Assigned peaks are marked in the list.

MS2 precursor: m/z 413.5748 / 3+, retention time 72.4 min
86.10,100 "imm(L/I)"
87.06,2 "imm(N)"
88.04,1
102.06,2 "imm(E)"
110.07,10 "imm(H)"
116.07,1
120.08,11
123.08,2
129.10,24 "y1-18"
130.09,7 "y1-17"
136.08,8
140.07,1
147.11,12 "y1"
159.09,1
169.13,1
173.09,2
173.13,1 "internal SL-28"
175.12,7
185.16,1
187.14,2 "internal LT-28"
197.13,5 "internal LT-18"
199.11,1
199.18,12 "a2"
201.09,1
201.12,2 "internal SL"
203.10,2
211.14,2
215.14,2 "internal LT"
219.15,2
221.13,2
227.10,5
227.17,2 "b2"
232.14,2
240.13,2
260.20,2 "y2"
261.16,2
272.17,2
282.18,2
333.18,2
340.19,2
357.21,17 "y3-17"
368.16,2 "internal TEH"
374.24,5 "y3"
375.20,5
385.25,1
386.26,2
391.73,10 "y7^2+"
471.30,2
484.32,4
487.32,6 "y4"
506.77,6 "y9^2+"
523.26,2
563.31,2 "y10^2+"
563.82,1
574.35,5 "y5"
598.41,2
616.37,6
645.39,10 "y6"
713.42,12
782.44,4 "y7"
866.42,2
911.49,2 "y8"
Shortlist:
  ILTEHASLNLK | secure, 99%
PTMs: none | Molecular formula: C55H95N15O17 | Precursor mass error: -0.4 ppm | Intensity explained: 71% | Bonds covered: 10 of 10 | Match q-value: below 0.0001 | Organism: Saccharomyces cerevisiae | Precursor neutral mass: 1237.703 Da | Residues the ladder does not order: none

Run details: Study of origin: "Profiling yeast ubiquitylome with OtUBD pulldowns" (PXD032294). The sample material stems from Saccharomyces cerevisiae. Digestion enzyme: trypsin. The instrument in this experiment was Q Exactive.